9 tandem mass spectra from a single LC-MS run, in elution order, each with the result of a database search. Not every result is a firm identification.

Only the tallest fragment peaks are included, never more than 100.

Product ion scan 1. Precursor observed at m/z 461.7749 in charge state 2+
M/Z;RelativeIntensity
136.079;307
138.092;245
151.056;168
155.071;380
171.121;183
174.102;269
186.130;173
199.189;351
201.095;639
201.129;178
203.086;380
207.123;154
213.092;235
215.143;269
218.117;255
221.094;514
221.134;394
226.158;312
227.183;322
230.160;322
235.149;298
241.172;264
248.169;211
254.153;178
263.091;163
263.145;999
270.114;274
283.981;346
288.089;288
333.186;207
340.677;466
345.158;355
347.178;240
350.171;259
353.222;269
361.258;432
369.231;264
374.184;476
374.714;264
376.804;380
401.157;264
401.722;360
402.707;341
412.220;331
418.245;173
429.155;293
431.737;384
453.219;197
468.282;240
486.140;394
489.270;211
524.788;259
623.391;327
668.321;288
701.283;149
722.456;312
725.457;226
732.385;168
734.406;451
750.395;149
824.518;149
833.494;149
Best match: AEVYVLTK, probability 0.90
Calculated monoisotopic mass: 921.5171 Da; Precursor neutral mass: 921.535 Da; Order not fixed by the main ion series: A1-E2, Y4-V5, T7-K8
Peaks accounted for: {"136.079": "immonium Y", "201.095": "b_2", "230.160": "y_2-18", "248.169": "y_2", "353.222": "y_6-17^2", "361.258": "y_3", "623.391": "y_5", "722.456": "y_6", "833.494": "y_7-18"}

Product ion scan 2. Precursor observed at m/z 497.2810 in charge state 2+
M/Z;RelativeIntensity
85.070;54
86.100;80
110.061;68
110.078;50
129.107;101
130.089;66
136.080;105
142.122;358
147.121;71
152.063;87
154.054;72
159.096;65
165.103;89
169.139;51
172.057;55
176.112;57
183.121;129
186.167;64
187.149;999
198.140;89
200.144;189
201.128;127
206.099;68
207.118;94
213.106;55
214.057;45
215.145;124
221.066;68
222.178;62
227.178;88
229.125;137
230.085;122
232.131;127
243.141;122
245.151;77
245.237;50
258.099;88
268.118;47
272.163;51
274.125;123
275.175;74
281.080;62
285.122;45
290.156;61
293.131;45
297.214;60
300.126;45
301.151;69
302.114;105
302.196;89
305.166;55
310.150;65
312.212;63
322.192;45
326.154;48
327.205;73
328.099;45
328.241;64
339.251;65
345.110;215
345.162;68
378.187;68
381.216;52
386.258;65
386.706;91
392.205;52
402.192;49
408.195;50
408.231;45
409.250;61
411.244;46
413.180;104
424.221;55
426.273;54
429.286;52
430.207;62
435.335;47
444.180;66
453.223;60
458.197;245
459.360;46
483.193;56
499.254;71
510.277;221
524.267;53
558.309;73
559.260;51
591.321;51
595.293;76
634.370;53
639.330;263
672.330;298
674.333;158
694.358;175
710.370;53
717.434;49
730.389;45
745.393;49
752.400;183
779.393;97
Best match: AGILETSFR, probability 0.90
Calculated monoisotopic mass: 992.5291 Da; Precursor neutral mass: 992.547 Da; Order not fixed by the main ion series: A1-I3, T6-S7, F8-R9
Peaks accounted for: {"86.100": "immonium L/I", "305.166": "y_2-17", "322.192": "y_2", "392.205": "y_3-17", "510.277": "y_4", "639.330": "y_5", "752.400": "y_6"}

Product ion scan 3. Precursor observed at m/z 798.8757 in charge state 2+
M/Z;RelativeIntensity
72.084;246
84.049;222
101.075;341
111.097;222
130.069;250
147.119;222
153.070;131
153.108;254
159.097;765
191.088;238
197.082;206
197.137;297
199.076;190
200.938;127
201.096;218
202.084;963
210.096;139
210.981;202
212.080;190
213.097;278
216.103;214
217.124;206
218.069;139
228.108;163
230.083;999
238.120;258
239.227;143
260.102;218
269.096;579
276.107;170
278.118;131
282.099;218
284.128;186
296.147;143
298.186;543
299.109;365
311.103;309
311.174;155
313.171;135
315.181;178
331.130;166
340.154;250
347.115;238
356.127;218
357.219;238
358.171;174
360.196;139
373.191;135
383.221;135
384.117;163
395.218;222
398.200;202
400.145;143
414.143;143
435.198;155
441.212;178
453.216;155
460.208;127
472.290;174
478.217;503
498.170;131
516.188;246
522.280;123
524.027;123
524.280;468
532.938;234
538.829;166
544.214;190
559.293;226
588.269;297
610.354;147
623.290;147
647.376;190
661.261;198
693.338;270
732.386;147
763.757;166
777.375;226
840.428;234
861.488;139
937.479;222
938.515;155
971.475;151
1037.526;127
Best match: DNSGWTPVYVDESK, probability 0.90
Calculated monoisotopic mass: 1595.7104 Da; Precursor neutral mass: 1595.737 Da; Order not fixed by the main ion series: D1-N2, S3-W5, P7-V10, D11-K14
Peaks accounted for: {"202.084": "a_2", "217.124": "y_2-17", "230.083": "b_2", "299.109": "b_3-18", "356.127": "b_4-18", "460.208": "y_4-18", "478.217": "y_4", "559.293": "y_5-18", "661.261": "b_6", "1037.526": "y_9"}

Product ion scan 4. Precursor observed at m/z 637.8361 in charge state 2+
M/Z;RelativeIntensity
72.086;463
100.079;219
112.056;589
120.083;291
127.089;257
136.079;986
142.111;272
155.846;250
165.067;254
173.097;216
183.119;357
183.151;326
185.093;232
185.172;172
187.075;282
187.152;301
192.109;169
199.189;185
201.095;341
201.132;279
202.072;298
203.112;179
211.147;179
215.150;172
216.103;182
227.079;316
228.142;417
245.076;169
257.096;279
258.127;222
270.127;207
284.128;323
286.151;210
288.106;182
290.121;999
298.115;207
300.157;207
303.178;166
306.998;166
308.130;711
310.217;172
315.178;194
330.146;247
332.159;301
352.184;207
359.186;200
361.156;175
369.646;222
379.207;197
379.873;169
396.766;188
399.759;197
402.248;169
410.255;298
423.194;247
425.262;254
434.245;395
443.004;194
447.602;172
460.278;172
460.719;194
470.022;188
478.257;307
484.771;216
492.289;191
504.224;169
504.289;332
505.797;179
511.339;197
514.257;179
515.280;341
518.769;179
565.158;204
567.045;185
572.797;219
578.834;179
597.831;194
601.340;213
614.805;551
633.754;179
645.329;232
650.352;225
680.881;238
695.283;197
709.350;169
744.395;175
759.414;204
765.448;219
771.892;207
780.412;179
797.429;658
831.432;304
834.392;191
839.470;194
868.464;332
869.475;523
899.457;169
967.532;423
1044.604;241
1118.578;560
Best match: GSYVAFGEFGLK, probability 0.90
Calculated monoisotopic mass: 1273.6343 Da; Precursor neutral mass: 1273.658 Da; Order not fixed by the main ion series: G1-Y3, G7-K12
Peaks accounted for: {"120.083": "immonium F", "136.079": "immonium Y", "290.121": "b_3-18", "308.130": "b_3", "650.352": "y_6", "780.412": "y_7-17", "797.429": "y_7", "868.464": "y_8", "967.532": "y_9"}

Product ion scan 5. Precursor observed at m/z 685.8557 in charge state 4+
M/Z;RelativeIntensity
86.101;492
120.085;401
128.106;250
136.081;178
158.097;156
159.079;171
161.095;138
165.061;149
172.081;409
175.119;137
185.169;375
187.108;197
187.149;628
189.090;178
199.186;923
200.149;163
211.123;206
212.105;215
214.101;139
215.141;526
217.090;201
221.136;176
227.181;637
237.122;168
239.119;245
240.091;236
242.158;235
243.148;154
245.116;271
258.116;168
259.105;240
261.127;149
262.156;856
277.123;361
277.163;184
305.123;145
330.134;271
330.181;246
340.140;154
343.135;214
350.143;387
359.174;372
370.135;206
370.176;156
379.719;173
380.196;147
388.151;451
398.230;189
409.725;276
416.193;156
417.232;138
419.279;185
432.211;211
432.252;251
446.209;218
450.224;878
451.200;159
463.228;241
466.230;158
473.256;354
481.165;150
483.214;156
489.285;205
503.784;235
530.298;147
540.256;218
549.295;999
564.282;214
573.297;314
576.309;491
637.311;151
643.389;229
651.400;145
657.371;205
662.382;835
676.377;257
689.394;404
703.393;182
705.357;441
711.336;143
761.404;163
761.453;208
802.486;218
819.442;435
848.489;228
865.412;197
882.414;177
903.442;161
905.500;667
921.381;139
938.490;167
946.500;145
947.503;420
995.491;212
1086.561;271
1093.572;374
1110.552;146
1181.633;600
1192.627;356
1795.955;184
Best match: ILGEYLEQASGVSDGQSTGSVIVSESK, probability 0.90
Calculated monoisotopic mass: 2739.3450 Da; Precursor neutral mass: 2739.394 Da; Order not fixed by the main ion series: G3-Y5, E7-Q8, A9-Q16, S24-K27
Peaks accounted for: {"199.186": "a_2", "227.181": "b_2", "350.143": "int GEY", "388.151": "int SDGQ", "432.211": "y_4-18", "450.224": "y_4", "463.228": "int LGEY", "503.784": "y_10^2", "549.295": "y_5", "576.309": "b_5", "662.382": "y_6", "689.394": "b_6", "761.453": "y_7", "848.489": "y_8", "905.500": "y_9", "946.500": "b_8", "1086.561": "b_10-18", "1093.572": "y_11"}

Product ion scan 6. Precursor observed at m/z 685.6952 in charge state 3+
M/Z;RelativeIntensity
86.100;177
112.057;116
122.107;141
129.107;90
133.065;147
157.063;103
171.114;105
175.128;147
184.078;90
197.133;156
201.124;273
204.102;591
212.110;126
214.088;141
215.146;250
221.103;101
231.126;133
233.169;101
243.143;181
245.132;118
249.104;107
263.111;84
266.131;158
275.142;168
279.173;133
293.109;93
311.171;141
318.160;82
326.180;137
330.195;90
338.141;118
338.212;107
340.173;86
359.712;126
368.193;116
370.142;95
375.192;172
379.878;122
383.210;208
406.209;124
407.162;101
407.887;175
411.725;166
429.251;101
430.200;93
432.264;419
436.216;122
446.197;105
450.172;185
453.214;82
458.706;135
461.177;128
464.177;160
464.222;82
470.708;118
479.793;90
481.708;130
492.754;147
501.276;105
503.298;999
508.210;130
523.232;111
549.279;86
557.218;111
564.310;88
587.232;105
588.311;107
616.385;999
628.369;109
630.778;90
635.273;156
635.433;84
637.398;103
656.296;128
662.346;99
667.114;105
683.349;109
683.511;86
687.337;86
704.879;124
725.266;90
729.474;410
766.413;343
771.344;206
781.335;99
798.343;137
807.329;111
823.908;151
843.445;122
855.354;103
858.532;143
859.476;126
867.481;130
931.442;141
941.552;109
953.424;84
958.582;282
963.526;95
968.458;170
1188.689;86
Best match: EIYDNYGIETQILAASVR, probability 0.99
Calculated monoisotopic mass: 2054.0320 Da; Precursor neutral mass: 2054.064 Da; Order not fixed by the main ion series: D4-N5, T10-Q11, A15-V17
Peaks accounted for: {"86.100": "immonium L/I", "175.128": "y_1", "215.146": "a_2", "243.143": "b_2", "406.209": "b_3", "432.264": "y_4", "450.172": "int DNYG", "479.793": "y_9^2", "503.298": "y_5", "616.385": "y_6", "635.273": "b_5", "729.474": "y_7", "781.335": "b_6-17", "798.343": "b_6", "855.354": "b_7", "941.552": "y_9-17", "958.582": "y_9", "963.526": "y_17^2", "968.458": "b_8"}

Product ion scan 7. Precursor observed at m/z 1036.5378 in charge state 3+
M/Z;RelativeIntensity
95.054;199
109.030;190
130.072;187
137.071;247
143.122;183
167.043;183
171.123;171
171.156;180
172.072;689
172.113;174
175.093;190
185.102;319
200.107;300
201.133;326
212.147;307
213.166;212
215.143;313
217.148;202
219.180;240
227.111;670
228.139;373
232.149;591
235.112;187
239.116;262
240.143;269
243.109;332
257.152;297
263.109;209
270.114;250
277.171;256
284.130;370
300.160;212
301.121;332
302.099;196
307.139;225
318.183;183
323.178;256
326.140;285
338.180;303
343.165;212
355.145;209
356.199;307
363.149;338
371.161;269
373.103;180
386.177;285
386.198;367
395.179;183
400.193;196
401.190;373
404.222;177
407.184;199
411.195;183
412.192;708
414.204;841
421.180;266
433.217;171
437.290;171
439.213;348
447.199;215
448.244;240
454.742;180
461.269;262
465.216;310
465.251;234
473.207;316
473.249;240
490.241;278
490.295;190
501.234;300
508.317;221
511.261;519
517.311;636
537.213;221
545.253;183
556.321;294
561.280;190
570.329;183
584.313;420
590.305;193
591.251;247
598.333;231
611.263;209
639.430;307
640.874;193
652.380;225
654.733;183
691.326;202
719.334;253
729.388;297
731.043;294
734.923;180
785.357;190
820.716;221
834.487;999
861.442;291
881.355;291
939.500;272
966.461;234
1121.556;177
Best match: AVGADAVIGANLGEFSPEGYANGIFAVIQEK, probability 0.60
Precursor neutral mass: 3106.592 Da
Peaks accounted for: {"130.072": "y_2-17^2", "143.122": "a_2", "228.139": "b_3", "404.222": "y_3", "414.204": "b_5", "517.311": "y_4", "556.321": "a_7", "584.313": "b_7", "834.487": "y_7", "939.500": "b_11"}

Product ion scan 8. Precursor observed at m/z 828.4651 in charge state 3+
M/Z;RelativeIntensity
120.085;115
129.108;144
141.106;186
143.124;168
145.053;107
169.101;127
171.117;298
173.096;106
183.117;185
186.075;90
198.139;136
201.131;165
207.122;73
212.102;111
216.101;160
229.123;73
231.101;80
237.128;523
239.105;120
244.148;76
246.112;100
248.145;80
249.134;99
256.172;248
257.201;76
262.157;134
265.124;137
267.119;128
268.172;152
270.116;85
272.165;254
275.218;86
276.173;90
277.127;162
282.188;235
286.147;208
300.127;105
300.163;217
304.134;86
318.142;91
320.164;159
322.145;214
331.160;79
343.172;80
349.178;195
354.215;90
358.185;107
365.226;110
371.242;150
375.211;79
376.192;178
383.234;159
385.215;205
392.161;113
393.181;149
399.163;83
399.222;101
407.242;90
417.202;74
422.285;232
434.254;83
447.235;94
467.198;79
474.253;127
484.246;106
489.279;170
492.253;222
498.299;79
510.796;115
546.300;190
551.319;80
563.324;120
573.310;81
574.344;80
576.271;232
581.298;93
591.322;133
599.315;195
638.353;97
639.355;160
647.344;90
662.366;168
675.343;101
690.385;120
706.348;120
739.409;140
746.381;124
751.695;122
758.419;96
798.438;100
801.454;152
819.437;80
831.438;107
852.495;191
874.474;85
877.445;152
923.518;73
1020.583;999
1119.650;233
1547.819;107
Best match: VATYGVVADLFEVVPALTSEFKK, probability 0.99
Calculated monoisotopic mass: 2482.3359 Da; Precursor neutral mass: 2482.373 Da; Order not fixed by the main ion series: V1-A2, Y4-G5, A8-V13
Peaks accounted for: {"120.085": "immonium F", "143.124": "a_2", "171.117": "b_2", "256.172": "int GVV", "257.201": "y_2-18", "268.172": "int VPA", "272.165": "b_3", "275.218": "y_2", "276.173": "y_4^2", "282.188": "int PAL", "286.147": "int VAD", "300.163": "int ADL", "304.134": "int TYG-18", "320.164": "int YGV", "322.145": "int TYG", "376.192": "int DLF", "383.234": "int PALT", "385.215": "int VVAD", "393.181": "int ATYG", "422.285": "y_3", "447.235": "int ADLF", "474.253": "b_5-18", "489.279": "int LFEV", "492.253": "b_5", "510.796": "y_9^2", "551.319": "y_4", "563.324": "a_6", "573.310": "b_6-18", "591.322": "b_6", "599.315": "int PALTSE", "638.353": "y_5", "690.385": "b_7", "739.409": "y_6", "852.495": "y_7", "923.518": "y_8", "1020.583": "y_9", "1119.650": "y_10"}

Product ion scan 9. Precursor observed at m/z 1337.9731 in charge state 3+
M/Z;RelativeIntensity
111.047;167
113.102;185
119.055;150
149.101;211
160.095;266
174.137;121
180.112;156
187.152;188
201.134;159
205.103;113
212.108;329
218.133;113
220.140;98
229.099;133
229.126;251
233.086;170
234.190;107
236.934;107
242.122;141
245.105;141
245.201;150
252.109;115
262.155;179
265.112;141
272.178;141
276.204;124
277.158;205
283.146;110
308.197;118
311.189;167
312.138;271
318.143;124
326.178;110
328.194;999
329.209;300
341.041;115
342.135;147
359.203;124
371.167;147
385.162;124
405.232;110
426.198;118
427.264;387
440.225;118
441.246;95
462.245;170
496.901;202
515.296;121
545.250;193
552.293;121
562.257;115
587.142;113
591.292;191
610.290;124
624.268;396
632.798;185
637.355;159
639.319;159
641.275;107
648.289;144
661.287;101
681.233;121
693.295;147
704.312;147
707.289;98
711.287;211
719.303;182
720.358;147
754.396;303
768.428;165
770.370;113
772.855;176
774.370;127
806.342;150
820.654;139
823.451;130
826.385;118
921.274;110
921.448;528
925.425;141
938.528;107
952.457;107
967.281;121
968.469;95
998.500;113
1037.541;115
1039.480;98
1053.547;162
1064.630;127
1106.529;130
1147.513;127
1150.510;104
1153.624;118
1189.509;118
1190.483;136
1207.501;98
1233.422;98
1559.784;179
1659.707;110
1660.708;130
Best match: EVVVPETLANTENYIFDLSAFDPNAPEDPNATFESR, probability 0.90
Calculated monoisotopic mass: 4010.8698 Da; Precursor neutral mass: 4010.897 Da; Order not fixed by the main ion series: E1-V2, P5-T7, L8-A9, N10-T11, E12-Y14, I15-D17, L18-F21, P23-D28, P29-A31, T32-E34, S35-R36
Peaks accounted for: {"201.134": "a_2", "229.126": "b_2", "262.155": "y_2", "283.146": "int PNA", "326.178": "int VPE", "328.194": "b_3", "342.135": "int PED", "427.264": "b_4", "441.246": "int PETL", "624.268": "int PNAPED", "639.319": "y_5", "693.295": "y_6-17", "754.396": "b_7", "772.855": "y_14^2", "921.448": "y_8", "938.528": "b_9", "1039.480": "y_19^2", "1147.513": "y_10-18", "1153.624": "b_11", "1559.784": "b_14", "1659.707": "y_15", "1660.708": "y_15+i"}

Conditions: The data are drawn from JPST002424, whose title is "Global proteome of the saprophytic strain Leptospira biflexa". The sample: organism: Leptospira biflexa; strain: serovar Patoc strain Patoc 1 (Paris); fraction: gel section 9. The digesting enzyme was trypsin. The mass spectrometer used for acquisition was Q Exactive.